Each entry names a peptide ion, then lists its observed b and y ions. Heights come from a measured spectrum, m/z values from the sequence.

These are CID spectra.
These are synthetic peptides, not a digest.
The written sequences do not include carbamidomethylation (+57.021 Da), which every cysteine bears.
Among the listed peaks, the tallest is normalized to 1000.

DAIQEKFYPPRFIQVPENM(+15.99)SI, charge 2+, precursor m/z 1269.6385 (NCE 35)
366.169 2 y3 / 428.214 16 b4 /
480.212 21 y4 / 557.257 84 b5 /
595.298 2 b10++ / 609.255 4 y5 /
673.349 5 b11++ / 675.348 6 y11++ /
685.352 42 b6 / 706.308 719 y6 /
803.425 7 b13++ / 805.376 103 y7 /
832.420 200 b7 / 853.932 6 y14++ /
867.454 23 b14++ / 916.988 33 b15++ /
927.466 3 y15++ / 933.435 34 y8 /
965.515 21 b16++ / 991.514 44 y16++ /
995.483 480 b8 / 1030.036 73 b17++ /
1046.519 20 y9 / 1056.035 22 y17++ /
1092.536 28 b9 / 1120.064 24 y18++ /
1176.606 33 y19++ / 1189.589 9 b10 /
1193.587 9 y10 / 1204.091 54 b20++ /
1345.690 36 b11 / 1349.688 43 y11 /
1446.741 61 y12 / 1492.758 33 b12 /
1543.794 1000 y13 / 1605.842 172 b13 /
1706.857 194 y14 / 1733.901 140 b14 /
1832.969 996 b15 / 1853.925 108 y15 /
1930.022 4 b16 / 1982.020 21 y16

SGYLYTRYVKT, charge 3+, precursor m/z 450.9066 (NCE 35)
145.061 88 b2 / 174.118 1 y3++ /
248.160 19 y2 / 255.650 1 y4++ /
308.124 312 b3 / 333.700 18 y5++ /
347.229 12 y3 / 384.224 113 y6++ /
421.208 149 b4 / 421.214 149 b7++ /
465.756 698 y7++ / 502.745 12 b8++ /
510.292 64 y4 / 552.280 11 b9++ /
584.271 29 b5 / 603.830 1000 y9++ /
616.327 25 b10++ / 632.340 325 y10++ /
666.393 5 y5 / 685.319 9 b6 /
767.441 8 y6 / 841.420 2 b7 /
930.504 8 y7 / 1004.484 4 b8 /
1043.588 1 y8 / 1103.552 19 b9

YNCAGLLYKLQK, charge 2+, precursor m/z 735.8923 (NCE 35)
275.171 92 y2 / 278.114 153 b2 /
388.255 255 y3 / 438.144 177 b3 /
453.295 2 y7++ / 509.181 69 b4 /
516.350 375 y4 / 517.324 82 y9++ /
542.268 7 b9++ / 566.203 42 b5 /
597.339 901 y10++ / 598.810 48 b10++ /
654.361 442 y11++ / 679.287 845 b6 /
679.414 845 y5 / 792.371 848 b7 /
792.498 848 y6 / 905.582 246 y7 /
955.434 118 b8 / 962.603 1000 y8 /
1033.641 571 y9 / 1083.529 81 b9 /
1193.671 325 y10 / 1196.613 272 b10 /
1307.714 39 y11 / 1324.672 300 b11

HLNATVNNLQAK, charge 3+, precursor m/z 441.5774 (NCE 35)
147.113 53 y1 / 183.100 10 b3++ /
218.150 157 y2 / 230.150 13 y4++ /
251.150 55 b2 / 269.143 229 b5++ /
287.171 34 y5++ / 318.677 251 b6++ /
344.193 567 y6++ / 346.208 250 y3 /
365.193 32 b3 / 375.698 117 b7++ /
393.727 245 y7++ / 432.720 627 b8++ /
436.230 829 b4 / 459.293 354 y4 /
489.262 273 b9++ / 536.791 38 y10++ /
537.278 480 b5 / 553.291 194 b10++ /
573.336 322 y5 / 588.810 308 b11++ /
636.346 340 b6 / 687.378 1000 y6 /
750.389 37 b7 / 786.447 139 y7 /
864.432 41 b8 / 977.516 3 b9

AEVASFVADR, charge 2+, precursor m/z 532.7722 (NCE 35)
175.119 58 y1 / 201.087 502 b2 /
290.146 244 y2 / 300.155 423 b3 /
304.164 32 y5++ / 361.183 439 y3 /
371.193 361 b4 / 383.198 9 y7++ /
432.732 355 y8++ / 458.225 267 b5 /
460.251 523 y4 / 497.254 34 y9++ /
605.293 232 b6 / 607.320 540 y5 /
694.352 979 y6 / 704.361 264 b7 /
765.389 1000 y7 / 775.398 166 b8 /
864.457 894 y8 / 890.425 47 b9 /
993.500 2 y9

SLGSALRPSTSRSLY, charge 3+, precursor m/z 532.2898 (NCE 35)
182.081 143 y1 / 201.123 1000 b2 /
258.145 107 b3 / 295.165 24 y2 /
313.169 11 y5++ / 343.203 271 b7++ /
345.177 144 b4 / 382.197 16 y3 /
391.730 24 b8++ / 407.209 14 y7++ /
416.214 220 b5 / 435.246 34 b9++ /
533.786 2 y9++ / 538.298 21 y4 /
590.328 940 y10++ / 607.336 22 b12++ /
625.846 702 y11++ / 650.852 27 b13++ /
669.362 530 y12++ / 685.399 59 b7 /
707.394 486 b14++ / 726.378 25 y6 /
754.415 55 y14++ / 782.452 43 b8 /
813.410 16 y7 / 869.484 4 b9 /
910.463 234 y8

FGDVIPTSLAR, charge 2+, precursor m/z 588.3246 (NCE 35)
175.119 1 y1 / 205.097 6 b2 /
246.156 5 y2 / 320.124 59 b3 /
322.690 3 y6++ / 359.240 7 y3 /
379.232 3 y7++ / 419.193 118 b4 /
428.766 1 y8++ / 446.272 8 y4 /
486.280 17 y9++ / 532.277 572 b5 /
547.320 8 y5 / 629.329 5 b6 /
644.373 1000 y6 / 730.377 6 b7 /
757.457 224 y7 / 817.409 4 b8 /
856.525 26 y8 / 930.493 8 b9 /
971.552 15 y9 / 1001.530 6 b10 /
1028.573 4 y10

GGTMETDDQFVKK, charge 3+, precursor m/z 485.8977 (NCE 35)
147.113 18 y1 / 216.098 39 b3 /
261.176 18 y4++ / 275.208 24 y2 /
325.205 172 y5++ / 347.138 21 b4 /
374.276 36 y3 / 382.719 593 y6++ /
440.232 58 y7++ / 490.756 220 y8++ /
521.345 57 y4 / 555.277 871 y9++ /
620.798 1000 y10++ / 649.403 33 y5 /
655.290 43 b12++ / 671.321 288 y11++ /
692.256 11 b7 / 699.832 25 y12++ /
764.430 15 y6 / 807.283 12 b8 /
879.457 2 y7 / 935.341 3 b9 /
980.505 1 y8 / 1109.547 2 y9

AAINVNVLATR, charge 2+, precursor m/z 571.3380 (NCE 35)
175.119 84 y1 / 256.166 113 b3 /
276.167 239 y2 / 280.182 6 y5++ /
337.203 15 y6++ / 347.204 743 y3 /
370.208 103 b4 / 386.737 17 y7++ /
460.288 561 y4 / 469.277 415 b5 /
500.301 993 y9++ / 559.356 183 y5 /
583.320 37 b6 / 673.399 1000 y6 /
682.388 273 b7 / 772.468 320 y7 /
795.472 469 b8 / 866.509 237 b9 /
886.510 777 y8 / 967.557 115 b10 /
999.595 98 y9

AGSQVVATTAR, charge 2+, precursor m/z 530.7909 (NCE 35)
175.119 16 y1 / 216.098 46 b3 /
246.156 52 y2 / 260.148 2 y5++ /
344.156 68 b4 / 347.204 153 y3 /
359.216 1 y7++ / 423.246 45 y8++ /
443.225 384 b5 / 448.251 315 y4 /
466.762 105 y9++ / 495.272 6 y10++ /
519.289 578 y5 / 542.293 142 b6 /
613.330 157 b7 / 618.357 1000 y6 /
714.378 68 b8 / 717.425 315 y7 /
815.426 24 b9 / 845.484 22 y8 /
886.463 11 b10 / 932.516 5 y9 /
989.537 1 y10

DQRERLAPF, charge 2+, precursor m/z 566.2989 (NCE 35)
166.086 1 y1 / 244.093 1 b2 /
263.139 50 y2 / 265.122 1 b4++ /
302.184 1 y5++ / 334.176 5 y3 /
343.172 9 b5++ / 366.706 1 y6++ /
399.714 8 b6++ / 400.194 8 b3 /
435.233 56 b7++ / 444.756 11 y7++ /
447.260 1 y4 / 483.759 9 b8++ /
508.785 1000 y8++ / 529.237 9 b4 /
603.361 18 y5 / 685.338 2 b5 /
732.404 11 y6 / 798.422 1 b6 /
869.459 3 b7 / 888.505 1 y7 /
966.512 1 b8